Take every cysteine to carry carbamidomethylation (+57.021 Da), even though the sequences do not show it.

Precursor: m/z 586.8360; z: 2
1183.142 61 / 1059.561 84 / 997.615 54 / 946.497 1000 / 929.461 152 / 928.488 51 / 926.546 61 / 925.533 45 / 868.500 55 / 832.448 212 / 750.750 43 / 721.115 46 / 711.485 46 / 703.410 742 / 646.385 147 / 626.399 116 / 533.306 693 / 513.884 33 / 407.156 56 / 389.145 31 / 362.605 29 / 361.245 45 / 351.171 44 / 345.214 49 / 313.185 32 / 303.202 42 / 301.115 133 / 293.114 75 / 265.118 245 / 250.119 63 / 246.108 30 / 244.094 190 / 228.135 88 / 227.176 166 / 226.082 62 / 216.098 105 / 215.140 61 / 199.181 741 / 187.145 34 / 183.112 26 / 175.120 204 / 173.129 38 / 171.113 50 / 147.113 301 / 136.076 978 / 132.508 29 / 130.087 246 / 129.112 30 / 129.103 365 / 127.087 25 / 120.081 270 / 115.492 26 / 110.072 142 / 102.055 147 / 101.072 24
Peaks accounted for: 175.120 [y1+ +R] | 533.306 [y5+] | 646.385 [y6+ +I] | 703.410 [y7+ +G] | 832.448 [y8+ +E] | 946.497 [y9+ +N] | 227.176 [b2+ +LL] | 928.488 [y9-H2O+] | 929.461 [y9-NH3+] | 199.181 [a2+] | 171.113 [internal GI] | 187.145 [internal TI-CO] | 215.140 [internal TI] | 216.098 [internal NE-CO] | 226.082 [internal NE-H2O] | 228.135 [internal LN] | 244.094 [internal NE] | 246.108 [internal GST] | 301.115 [internal NEG] | 102.055 [imm(E)]
Ranked matches:
#1 LLNEGIGSTIR [secure]
Formula: C50H89N15O17; Error: +1.2 ppm; Matched intensity: 56%; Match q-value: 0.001; Protein: 4-hydroxy-3-methylbut-2-en-1-yl diphosphate synthase (flavodoxin) (ispG, S5ZQ06); Precursor neutral mass: 1171.657 Da; Residues whose order the peaks leave open: G7-I10

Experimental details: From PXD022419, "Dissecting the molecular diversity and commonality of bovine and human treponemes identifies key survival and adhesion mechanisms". Experimental condition: organism: Treponema pedis; material: cell pellet. Digestion was done with trypsin. Recorded on Q Exactive.